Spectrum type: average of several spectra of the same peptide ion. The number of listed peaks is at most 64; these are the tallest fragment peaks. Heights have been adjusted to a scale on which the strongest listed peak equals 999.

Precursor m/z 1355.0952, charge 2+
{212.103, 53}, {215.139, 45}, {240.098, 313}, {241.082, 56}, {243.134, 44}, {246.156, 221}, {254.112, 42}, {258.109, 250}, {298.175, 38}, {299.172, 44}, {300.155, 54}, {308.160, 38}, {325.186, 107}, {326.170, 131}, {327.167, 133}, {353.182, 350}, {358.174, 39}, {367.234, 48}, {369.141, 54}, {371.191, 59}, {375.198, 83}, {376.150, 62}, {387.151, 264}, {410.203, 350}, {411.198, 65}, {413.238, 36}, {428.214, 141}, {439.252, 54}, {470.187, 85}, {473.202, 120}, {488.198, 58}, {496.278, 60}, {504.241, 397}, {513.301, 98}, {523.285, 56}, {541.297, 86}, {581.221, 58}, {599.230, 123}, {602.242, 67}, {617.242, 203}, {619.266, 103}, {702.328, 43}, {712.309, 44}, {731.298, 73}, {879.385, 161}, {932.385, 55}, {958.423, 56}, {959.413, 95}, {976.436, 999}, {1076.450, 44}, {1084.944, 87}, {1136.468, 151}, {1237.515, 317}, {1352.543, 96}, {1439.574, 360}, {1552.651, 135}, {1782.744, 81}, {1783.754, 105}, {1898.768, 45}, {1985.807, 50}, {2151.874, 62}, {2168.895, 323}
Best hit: EQLGLPSSDTEISDTC[+57.0215]PPYDEEAR 0.99
Modified residues: carbamidomethylation on C16
Elemental formula: C112H173N29O47S
Interpreted peaks: 246.156 y2 +AR | 375.198 y3 +E | 504.241 y4 +E | 619.266 y5 +D | 879.385 y7 +PY | 976.436 y8 +P | 1136.468 y9 +C[+57.0215] | 1237.515 y10 +T | 1352.543 y11 +D | 1439.574 y12 +S | 1552.651 y13 +I | 1782.744 y15 +TE | 2168.895 y19 | 1084.944 y19(2+) | 258.109 b2 +EQ | 371.191 b3 +L | 428.214 b4 +G | 541.297 b5 +L | 358.174 y3-NH3 | 602.242 y5-NH3 | 958.423 y8-H2O | 959.413 y8-NH3 | 2151.874 y19-NH3 | 240.098 b2-H2O | 241.082 b2-NH3 | 353.182 b3-H2O | 410.203 b4-H2O | 523.285 b5-H2O | 513.301 a5 | 215.139 int(EI-CO) | 243.134 int(EI) | 298.175 int(LPS) | 299.172 int(QLG) | 376.150 int(PYD) | 387.151 int(PSSD) | 473.202 int(PPYD) | 488.198 int(PSSDT) | 617.242 int(PSSDTE) | 731.298 int(PPYDEE) | 1783.754 y15 iso1

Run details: The sample was obtained from Escherichia coli. Which fragmentation method? HCD.